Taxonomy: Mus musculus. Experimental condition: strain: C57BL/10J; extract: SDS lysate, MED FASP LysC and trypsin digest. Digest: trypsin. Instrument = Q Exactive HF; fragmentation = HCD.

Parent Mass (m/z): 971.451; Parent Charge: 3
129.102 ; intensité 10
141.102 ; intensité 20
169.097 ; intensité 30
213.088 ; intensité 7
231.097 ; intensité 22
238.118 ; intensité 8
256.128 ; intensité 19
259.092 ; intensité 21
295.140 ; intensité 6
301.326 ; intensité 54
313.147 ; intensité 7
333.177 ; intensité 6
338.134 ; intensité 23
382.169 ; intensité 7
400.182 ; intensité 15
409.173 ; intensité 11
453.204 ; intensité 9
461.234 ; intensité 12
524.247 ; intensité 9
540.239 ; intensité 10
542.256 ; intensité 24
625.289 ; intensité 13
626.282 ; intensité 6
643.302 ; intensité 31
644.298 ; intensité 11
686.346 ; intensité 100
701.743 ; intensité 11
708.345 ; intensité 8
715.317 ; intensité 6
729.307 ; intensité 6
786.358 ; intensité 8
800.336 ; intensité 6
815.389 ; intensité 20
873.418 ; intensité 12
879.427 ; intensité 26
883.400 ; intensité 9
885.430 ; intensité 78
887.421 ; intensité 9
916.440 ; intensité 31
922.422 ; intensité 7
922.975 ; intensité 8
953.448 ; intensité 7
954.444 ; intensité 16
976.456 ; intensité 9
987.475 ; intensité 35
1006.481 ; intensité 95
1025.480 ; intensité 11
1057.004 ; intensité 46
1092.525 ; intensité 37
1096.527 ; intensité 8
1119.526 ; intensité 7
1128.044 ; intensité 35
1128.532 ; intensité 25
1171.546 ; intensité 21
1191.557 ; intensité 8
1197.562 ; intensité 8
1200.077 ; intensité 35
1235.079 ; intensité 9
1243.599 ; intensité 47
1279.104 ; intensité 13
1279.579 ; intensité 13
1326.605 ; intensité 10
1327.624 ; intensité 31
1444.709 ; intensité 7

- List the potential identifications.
  EEPASGSAATPAAAEKDEAAAATEPGAGAADK (almost certain)

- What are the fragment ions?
  129.102 -> y1-H2O, 141.102 -> PA-CO internal, 169.097 -> PA internal, 231.097 -> a2, 238.118 -> PAS-H2O internal, 256.128 -> PAS internal, 259.092 -> b2, 333.177 -> y3, 338.134 -> b3-H2O, 400.182 -> PASGS internal, 409.173 -> b4-H2O, 461.234 -> y5, 686.346 -> y8, 729.307 -> b8, 800.336 -> b9, 815.389 -> y9, 883.400 -> b19-H2O^2+, 916.440 -> y10, 954.444 -> b21-H2O^2+, 987.475 -> y11, 1006.481 -> y22^2+, 1057.004 -> y23^2+, 1092.525 -> y24^2+, 1119.526 -> y25-NH3^2+, 1128.044 -> y25^2+, 1171.546 -> y26^2+, 1191.557 -> y27-NH3^2+, 1200.077 -> y27^2+, 1235.079 -> y28-NH3^2+, 1243.599 -> y28^2+, 1279.104 -> y29^2+, 1327.624 -> y30^2+

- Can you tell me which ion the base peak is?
  For m/z 686.346, the assignment is y8: the last 8 residues (PGAGAADK), charge 1+.

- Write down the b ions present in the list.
  b2, b8 and b9.

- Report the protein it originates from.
  Myristoylated alanine-rich C-kinase substrate (Marcks, P26645), residues 70 to 101.

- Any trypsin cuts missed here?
  The sequence shows 1: after K16.